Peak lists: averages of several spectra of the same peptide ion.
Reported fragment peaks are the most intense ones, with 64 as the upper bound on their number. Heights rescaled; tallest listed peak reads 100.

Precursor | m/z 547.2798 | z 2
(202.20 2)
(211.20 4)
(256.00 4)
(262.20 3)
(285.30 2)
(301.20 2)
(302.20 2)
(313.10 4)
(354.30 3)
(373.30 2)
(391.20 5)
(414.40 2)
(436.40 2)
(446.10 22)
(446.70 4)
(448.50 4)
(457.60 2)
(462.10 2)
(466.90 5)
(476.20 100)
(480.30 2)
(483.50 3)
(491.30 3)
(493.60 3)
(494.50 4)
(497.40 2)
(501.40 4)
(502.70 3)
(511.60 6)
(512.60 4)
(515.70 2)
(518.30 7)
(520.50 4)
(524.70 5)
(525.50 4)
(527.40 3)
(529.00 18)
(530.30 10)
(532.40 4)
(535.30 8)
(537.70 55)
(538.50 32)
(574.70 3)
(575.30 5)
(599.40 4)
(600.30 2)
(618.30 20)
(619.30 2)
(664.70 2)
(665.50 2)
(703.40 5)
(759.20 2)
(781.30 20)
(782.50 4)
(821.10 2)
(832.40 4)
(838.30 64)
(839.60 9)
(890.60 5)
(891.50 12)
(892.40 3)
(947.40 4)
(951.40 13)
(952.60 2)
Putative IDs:
- AAIGYVQEDK [0.99]
Mods: none
Molecular formula: C48H76N12O17
Calculated mass: 1092.5451 Da
Backbone bonds with an ion: 8 of 9
Species: Schizosaccharomyces pombe
Order taken from the database: none
Interpreted peaks: y2 262.20; b4 313.10; y3 391.20; b5 476.20; b6 575.30; y5 618.30; y5 isotope 619.30; b7 703.40; y6 781.30; b8 832.40; y7 838.30; b9 947.40; y8 951.40; y8 isotope 952.60

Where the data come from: This sample is of Schizosaccharomyces pombe origin. How were the ions fragmented? By CID. The fragment scans are low resolution (about ±0.5 m/z).